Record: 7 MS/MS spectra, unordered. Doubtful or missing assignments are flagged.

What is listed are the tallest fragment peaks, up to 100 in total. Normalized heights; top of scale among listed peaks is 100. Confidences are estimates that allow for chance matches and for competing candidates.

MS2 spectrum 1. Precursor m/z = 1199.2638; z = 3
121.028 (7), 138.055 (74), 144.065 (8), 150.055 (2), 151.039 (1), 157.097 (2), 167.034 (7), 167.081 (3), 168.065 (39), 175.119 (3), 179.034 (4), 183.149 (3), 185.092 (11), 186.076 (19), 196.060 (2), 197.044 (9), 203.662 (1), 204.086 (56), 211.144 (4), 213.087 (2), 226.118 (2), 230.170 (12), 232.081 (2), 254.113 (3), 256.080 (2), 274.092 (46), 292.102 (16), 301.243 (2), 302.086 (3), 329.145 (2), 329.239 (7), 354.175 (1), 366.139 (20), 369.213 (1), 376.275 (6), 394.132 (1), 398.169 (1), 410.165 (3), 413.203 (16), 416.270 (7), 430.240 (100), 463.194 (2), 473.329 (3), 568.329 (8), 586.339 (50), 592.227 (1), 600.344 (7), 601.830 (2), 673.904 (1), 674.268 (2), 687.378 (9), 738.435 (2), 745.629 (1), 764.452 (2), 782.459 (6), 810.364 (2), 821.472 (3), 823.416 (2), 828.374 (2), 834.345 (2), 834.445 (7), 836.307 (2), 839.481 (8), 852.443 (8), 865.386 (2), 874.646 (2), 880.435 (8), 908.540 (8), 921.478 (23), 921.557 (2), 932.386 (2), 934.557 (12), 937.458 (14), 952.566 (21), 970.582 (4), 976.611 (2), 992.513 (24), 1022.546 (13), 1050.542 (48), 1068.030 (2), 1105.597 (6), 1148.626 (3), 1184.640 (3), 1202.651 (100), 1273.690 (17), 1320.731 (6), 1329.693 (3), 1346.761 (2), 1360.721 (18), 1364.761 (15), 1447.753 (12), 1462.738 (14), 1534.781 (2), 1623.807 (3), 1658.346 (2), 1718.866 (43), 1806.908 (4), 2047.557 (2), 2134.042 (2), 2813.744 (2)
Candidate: [+229.1629]-VSTS[+79.9663]PVGLPSIDPSGSSPSSSSAPLASFSGIPGTR, fairly high; alternatively [+229.1629]-VST[+79.9663]SPVGLPSIDPSGSSPSSSSAPLASFSGIPGTR, very low
The peaks do not settle the modification site.
Modified residues: a TMT 6/10/11-plex tag on the N-terminus and phosphorylation on S4; Share of listed intensity explained: 60%; Taxon: Homo sapiens; Neutral mass: 3594.770 Da
Matched peaks (top candidate): y1 +R 175.119; y4 +PGT 430.240; y6 +GI 600.344; y7 +S 687.378; y8 +F 834.445; y9 +S 921.478; y10 +A 992.513; y11 +L 1105.597; y12 +P 1202.651; y12²⁺ 601.830; y13 +A 1273.690; y14 +S 1360.721; y15 +S 1447.753; y16 +S 1534.781; y18 +PS 1718.866; y23 2134.042; b1 +[+229.1629]-V 329.239; b2 +S 416.270; b6 880.435; b7 +G 937.458; b8 +L 1050.542; b12 1462.738; y12-H2O 1184.640; b4-H3PO4 586.339; b6-H3PO4 782.459; b7-H3PO4 839.481; b8-H3PO4 952.566; b11-H2O 1329.693; b12-H3PO4 1364.761; a1 301.243; a6 852.443; a8 1022.546; internal-VG 157.097; internal-PS-H2O 167.081; internal-LP-CO 183.149; internal-PS 185.092; internal-LP 211.144; internal-DP 213.087; internal-PSGS 329.145; internal-SAPL 369.213; internal-PSID 413.203; whole tag 230.170

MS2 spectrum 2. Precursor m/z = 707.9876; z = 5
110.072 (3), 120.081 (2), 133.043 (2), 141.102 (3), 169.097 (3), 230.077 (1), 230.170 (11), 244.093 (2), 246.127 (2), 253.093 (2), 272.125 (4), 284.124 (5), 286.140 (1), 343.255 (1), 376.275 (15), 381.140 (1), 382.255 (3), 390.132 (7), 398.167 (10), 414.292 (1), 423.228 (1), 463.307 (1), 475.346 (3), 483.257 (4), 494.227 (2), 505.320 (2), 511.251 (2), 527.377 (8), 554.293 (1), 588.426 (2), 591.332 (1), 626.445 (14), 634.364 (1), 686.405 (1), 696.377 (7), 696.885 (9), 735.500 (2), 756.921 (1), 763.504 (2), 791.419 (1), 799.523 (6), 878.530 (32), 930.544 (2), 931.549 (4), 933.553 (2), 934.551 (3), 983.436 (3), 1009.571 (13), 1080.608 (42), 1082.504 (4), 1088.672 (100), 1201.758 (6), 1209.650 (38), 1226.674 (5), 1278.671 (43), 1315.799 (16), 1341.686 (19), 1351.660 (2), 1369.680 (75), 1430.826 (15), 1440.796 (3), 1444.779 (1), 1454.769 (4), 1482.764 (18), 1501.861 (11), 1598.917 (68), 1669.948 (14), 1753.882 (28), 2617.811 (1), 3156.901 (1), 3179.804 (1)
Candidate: [+229.1629]-LALVHDMAEC[+57.0215]IVGDIAPADNIPK[+229.1629]EEK[+229.1629], high
Modified residues: a TMT 6/10/11-plex tag on the N-terminus, carbamidomethylation on C10, a TMT 6/10/11-plex tag on K23 and a TMT 6/10/11-plex tag on K26; Share of listed intensity explained: 82%; Taxon: Homo sapiens; Neutral mass: 3534.902 Da
Matched peaks: y1 +K[+229.1629] 376.275; y2 +E 505.320; y3 +E 634.364; y5 +PK[+229.1629] 1088.672; y6 +I 1201.758; y7 +N 1315.799; y8 +D 1430.826; y9 +A 1501.861; y10 +P 1598.917; y11 +A 1669.948; b1 +[+229.1629]-L 343.255; b2 +A 414.292; b3 +L 527.377; b4 +V 626.445; b5 +H 763.504; b5²⁺ 382.255; b6 +D 878.530; b7 +M 1009.571; b8 +A 1080.608; b9 +E 1209.650; b10 +C[+57.0215] 1369.680; b11 +I 1482.764; b12²⁺ +V 791.419; b14 +GD 1753.882; b10-H2O 1351.660; a10 1341.686; a11 1454.769; internal-AP-CO 141.102; internal-AP 169.097; internal-DN 230.077; internal-HD 253.093; internal-VGD 272.125; internal-PAD 284.124; internal-GDI 286.140; internal-PADN 398.167; internal-PADNI 511.251; immonium H 110.072; immonium C(cam) 133.043; whole tag 230.170

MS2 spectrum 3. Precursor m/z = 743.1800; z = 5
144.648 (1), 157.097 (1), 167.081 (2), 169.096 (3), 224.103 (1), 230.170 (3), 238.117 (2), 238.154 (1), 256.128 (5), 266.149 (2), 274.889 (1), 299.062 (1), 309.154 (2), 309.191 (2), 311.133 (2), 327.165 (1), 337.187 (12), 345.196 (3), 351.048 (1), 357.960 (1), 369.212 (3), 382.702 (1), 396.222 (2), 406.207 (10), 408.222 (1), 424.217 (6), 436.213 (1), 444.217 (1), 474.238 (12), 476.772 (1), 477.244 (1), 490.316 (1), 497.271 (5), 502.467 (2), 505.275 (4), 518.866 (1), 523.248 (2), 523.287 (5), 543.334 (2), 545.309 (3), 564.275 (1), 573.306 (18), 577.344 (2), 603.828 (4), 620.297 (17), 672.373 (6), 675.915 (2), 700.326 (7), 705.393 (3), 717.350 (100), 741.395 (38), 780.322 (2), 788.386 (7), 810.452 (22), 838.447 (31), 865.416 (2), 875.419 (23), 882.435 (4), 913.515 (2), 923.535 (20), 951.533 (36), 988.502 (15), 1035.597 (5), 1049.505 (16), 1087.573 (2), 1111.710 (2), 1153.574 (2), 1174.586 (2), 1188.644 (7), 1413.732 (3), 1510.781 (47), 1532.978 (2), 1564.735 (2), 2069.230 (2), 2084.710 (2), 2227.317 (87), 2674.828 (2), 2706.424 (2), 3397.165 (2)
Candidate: [+229.1629]-DEVVS[+79.9663]PLPSALQGPSGSLSAPPAASVISAPPSSSSR, high
Modified residues: a TMT 6/10/11-plex tag on the N-terminus and phosphorylation on S5; Share of listed intensity explained: 66%; Taxon: Homo sapiens; Neutral mass: 3710.864 Da
Matched peaks: y4 436.213; y5 +S 523.248; y6 +P 620.297; y7 +P 717.350; y8 +A 788.386; y9 +S 875.419; y10 +I 988.502; y11 +V 1087.573; y15 1413.732; y16 +P 1510.781; b1 +[+229.1629]-D 345.196; b2 +E 474.238; b3 +V 573.306; b4 +V 672.373; b7 +S[+79.9663]PL 1049.505; y7-NH3 700.326; b5-H3PO4 741.395; b6-H3PO4 838.447; b7-H3PO4 951.533; a3 545.309; internal-AP 169.096; internal-PSA-H2O 238.117; internal-PSA 256.128; internal-APP 266.149; internal-PAAS 327.165; internal-APPA 337.187; internal-LPSA 369.212; internal-LQGP 396.222; internal-PPAAS 424.217; internal-PSALQ 497.271; internal-PPAASV 523.287; whole tag 230.170

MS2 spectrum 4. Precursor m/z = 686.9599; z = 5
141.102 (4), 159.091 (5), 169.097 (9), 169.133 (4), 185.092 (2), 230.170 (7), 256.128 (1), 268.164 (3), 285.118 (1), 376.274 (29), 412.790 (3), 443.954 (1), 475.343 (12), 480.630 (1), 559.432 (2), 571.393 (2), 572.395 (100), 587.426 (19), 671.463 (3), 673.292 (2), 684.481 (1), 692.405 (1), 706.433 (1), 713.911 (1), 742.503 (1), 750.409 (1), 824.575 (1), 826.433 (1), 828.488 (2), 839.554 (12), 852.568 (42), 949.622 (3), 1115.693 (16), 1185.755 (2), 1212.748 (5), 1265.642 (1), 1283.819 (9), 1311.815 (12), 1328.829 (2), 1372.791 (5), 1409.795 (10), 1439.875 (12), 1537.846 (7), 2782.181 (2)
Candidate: [+229.1629]-K[+229.1629]PPAPPS[+79.9663]PVQSQSPSTNWS[+79.9663]PAVPVK[+229.1629], low; alternatively [+229.1629]-K[+229.1629]PPAPPS[+79.9663]PVQSQS[+79.9663]PSTNWSPAVPVK[+229.1629], very low; alternatively [+229.1629]-K[+229.1629]PPAPPS[+79.9663]PVQS[+79.9663]QSPSTNWSPAVPVK[+229.1629], very low; alternatively [+229.1629]-K[+229.1629]PPAPPS[+79.9663]PVQSQSPS[+79.9663]TNWSPAVPVK[+229.1629], very low
The peaks do not settle the modification site.
Taxon: Homo sapiens; Neutral mass: 3429.763 Da
Matched peaks (top candidate): y1 +K[+229.1629] 376.274; y2 +V 475.343; y3 +P 572.395; y4 +V 671.463; y5 +A 742.503; y6 +P 839.554; b1 +[+229.1629]-K[+229.1629] 587.426; b2 +P 684.481; b4 +PA 852.568; b5 +P 949.622; b9 1409.795; b10 +Q 1537.846; b7-H3PO4 1115.693; b8-H3PO4 1212.748; b9-H3PO4 1311.815; b10-H3PO4 1439.875; a1 559.432; a4 824.575; internal-PA-CO 141.102; internal-PA 169.097; internal-SP 185.092; internal-PAV 268.164; immonium W 159.091; whole tag 230.170

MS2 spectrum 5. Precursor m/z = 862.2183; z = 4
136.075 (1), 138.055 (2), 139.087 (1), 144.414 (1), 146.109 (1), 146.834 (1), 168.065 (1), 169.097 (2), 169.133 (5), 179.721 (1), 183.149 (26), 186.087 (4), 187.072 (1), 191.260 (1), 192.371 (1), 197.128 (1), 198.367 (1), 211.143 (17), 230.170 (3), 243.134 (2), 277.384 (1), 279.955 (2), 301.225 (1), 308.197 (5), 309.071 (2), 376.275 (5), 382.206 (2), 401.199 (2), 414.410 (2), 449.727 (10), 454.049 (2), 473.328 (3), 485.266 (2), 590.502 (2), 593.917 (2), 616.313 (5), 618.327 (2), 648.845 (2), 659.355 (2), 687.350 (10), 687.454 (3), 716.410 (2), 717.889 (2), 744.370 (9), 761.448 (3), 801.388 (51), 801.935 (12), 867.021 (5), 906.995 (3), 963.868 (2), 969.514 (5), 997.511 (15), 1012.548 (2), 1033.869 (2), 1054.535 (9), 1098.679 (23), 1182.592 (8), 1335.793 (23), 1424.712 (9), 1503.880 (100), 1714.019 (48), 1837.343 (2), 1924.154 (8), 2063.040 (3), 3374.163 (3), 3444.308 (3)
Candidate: [+229.1629]-DSPSAGGPVGQLEPIPIPAPAS[+79.9663]PGTRPTLK[+229.1629], fairly high
Modified residues: a TMT 6/10/11-plex tag on the N-terminus, phosphorylation on S22 and a TMT 6/10/11-plex tag on K30; Share of listed intensity explained: 81%; Taxon: Homo sapiens; Neutral mass: 3444.844 Da
Matched peaks: y1 +K[+229.1629] 376.275; y4 +PTL 687.454; y8 1098.679; b4 616.313; b5 +A 687.350; b6 +G 744.370; b7 +G 801.388; b9 +PV 997.511; b10 +G 1054.535; b11 +Q 1182.592; b13 +LE 1424.712; y11-H3PO4 1335.793; y13-H3PO4 1503.880; y15-H3PO4 1714.019; y17-H3PO4 1924.154; a5 659.355; a9 969.514; internal-PA 169.097; internal-PV-CO 169.133; internal-PI-CO 183.149; internal-GQ 186.087; internal-PV 197.128; internal-PI 211.143; internal-LE 243.134; internal-PIP 308.197; internal-PVGQ 382.206; whole tag 230.170

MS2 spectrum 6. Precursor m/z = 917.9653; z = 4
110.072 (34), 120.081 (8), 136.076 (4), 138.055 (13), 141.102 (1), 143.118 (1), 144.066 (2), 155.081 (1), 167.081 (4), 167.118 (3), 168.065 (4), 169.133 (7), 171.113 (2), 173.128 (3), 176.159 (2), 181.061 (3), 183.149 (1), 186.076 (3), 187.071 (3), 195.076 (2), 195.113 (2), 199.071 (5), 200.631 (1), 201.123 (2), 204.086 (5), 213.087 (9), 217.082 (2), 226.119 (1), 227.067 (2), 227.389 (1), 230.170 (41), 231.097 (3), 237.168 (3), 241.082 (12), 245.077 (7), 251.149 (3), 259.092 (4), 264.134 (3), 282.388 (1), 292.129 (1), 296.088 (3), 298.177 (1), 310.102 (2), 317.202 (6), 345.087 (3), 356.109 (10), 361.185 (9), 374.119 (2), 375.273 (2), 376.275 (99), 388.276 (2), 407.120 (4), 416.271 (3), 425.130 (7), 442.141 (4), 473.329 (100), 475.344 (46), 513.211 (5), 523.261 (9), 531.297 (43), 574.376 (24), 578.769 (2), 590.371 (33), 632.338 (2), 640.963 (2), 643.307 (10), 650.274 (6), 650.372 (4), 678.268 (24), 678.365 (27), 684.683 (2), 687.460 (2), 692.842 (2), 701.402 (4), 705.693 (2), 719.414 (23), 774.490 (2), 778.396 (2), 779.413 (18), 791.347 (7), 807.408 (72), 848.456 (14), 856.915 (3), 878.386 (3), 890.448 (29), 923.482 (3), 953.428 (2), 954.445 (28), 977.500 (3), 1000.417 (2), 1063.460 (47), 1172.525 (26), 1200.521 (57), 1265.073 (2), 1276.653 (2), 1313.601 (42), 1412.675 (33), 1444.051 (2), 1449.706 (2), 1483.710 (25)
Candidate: [+229.1629]-SVDFEM[+15.9949]PPPS[+79.9663]PPLNLHELSGPAEGASLTPK[+229.1629], medium; alternatively [+229.1629]-SVDFEM[+15.9949]PPPSPPLNLHELS[+79.9663]GPAEGASLTPK[+229.1629], very low
The peaks do not settle the modification site.
Taxon: Homo sapiens; Neutral mass: 3667.832 Da
Matched peaks (top candidate): y1 +K[+229.1629] 376.275; y2 +P 473.329; y2²⁺ 237.168; y3 +T 574.376; y4 +L 687.460; y5 +S 774.490; b1 +[+229.1629]-S 317.202; b2 +V 416.271; b3 +D 531.297; b4 +F 678.365; b5 +E 807.408; b6 +M[+15.9949] 954.445; b6-CH4SO 890.448; a2 388.276; a4 650.372; a5 779.413; internal-GP 155.081; internal-PP-CO 167.118; internal-LS-CO 173.128; internal-EG 187.071; internal-PP 195.113; internal-LS 201.123; internal-GPA 226.119; internal-LH 251.149; immonium H 110.072; immonium F 120.081; whole tag 230.170

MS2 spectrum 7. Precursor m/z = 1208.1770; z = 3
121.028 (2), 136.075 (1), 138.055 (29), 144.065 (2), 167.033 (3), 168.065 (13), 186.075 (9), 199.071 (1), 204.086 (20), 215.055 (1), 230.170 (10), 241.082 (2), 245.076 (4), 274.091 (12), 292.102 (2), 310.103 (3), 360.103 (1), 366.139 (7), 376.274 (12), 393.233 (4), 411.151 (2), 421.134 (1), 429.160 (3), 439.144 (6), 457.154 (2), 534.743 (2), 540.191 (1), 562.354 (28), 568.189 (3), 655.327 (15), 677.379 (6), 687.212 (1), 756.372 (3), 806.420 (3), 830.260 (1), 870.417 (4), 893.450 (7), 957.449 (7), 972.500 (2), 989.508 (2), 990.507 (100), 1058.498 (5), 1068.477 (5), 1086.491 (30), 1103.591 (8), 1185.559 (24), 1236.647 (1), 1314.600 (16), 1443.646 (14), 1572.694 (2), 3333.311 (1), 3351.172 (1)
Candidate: [+229.1629]-YFDTNSEVEEESEEDEDY[+79.9663]IPSEDWK[+229.1629], low; alternatively [+229.1629]-YFDTNSEVEEES[+79.9663]EEDEDYIPSEDWK[+229.1629], low
The peaks do not settle the modification site.
Taxon: Homo sapiens; Neutral mass: 3621.509 Da
Matched peaks (top candidate): y1 +K[+229.1629] 376.274; y2 +W 562.354; y3 +D 677.379; y4 +E 806.420; y5 +S 893.450; y6 +P 990.507; y7 +I 1103.591; b1 +[+229.1629]-Y 393.233; b3 +FD 655.327; b4 +T 756.372; b5 +N 870.417; b6 +S 957.449; b7 +E 1086.491; b8 +V 1185.559; b9 +E 1314.600; b10 +E 1443.646; b11 +E 1572.694; y6-H2O 972.500; b7-H2O 1068.477; a7 1058.498; internal-ED 245.076; internal-DED 360.103; internal-PSED 429.160; immonium Y 136.075; whole tag 230.170

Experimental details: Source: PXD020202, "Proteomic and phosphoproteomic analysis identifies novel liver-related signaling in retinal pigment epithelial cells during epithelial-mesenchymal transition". The sample comes from Homo sapiens. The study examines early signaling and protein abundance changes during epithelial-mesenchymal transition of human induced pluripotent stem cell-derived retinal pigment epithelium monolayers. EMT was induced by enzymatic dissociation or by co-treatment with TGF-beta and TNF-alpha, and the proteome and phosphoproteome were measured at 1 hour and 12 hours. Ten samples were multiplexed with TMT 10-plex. The digestion used trypsin. The experiment used Q Exactive as its mass spectrometer. Fragment peaks have been charge-reduced to 1+ wherever their charge could be determined.